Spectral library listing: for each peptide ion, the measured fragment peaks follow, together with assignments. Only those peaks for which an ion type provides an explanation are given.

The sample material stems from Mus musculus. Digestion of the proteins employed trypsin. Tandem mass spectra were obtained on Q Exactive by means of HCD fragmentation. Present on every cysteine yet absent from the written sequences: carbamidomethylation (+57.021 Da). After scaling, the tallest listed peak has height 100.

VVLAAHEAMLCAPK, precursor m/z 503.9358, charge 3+
129.102 75 y1-18
130.086 15 y1-17
147.113 45 y1
171.149 100 a2
199.144 30 b2
226.155 22 y2-18
244.165 84 y2
315.203 16 y3
338.147 15 internal AHE
475.232 16 y4
528.749 26 y9(2+)
588.319 13 y5
790.401 25 y7
919.436 31 y8
Confidence: very high, 99%